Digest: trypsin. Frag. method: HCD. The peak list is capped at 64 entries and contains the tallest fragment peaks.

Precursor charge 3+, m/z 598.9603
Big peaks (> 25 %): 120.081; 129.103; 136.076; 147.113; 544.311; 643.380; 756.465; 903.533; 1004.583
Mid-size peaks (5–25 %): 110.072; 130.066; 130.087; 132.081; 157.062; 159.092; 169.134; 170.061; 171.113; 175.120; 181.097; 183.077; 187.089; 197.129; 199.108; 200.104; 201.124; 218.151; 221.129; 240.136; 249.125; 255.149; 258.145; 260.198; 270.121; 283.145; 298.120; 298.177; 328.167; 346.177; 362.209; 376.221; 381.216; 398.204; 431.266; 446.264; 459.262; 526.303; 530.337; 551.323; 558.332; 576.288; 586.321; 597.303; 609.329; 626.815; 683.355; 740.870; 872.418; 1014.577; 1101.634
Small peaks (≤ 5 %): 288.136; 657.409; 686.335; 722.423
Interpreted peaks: 129.103 (y1-18), 147.113 (y1), 136.076 (imm. Y), 130.066 (y2-17^2), 130.087 (y1-17), 609.329 (y5), 258.145 (y2-18), 446.264 (y4), 686.335 (b6)
Ranking: {"KDVVDEEEEIYGLEK": 0.90}
Modifications: none; Elemental formula: C78H123N17O31; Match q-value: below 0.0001; Neutral mass: 1793.859 Da; Order not fixed by the main ion series: K1-E6, E7-I10, G12-E14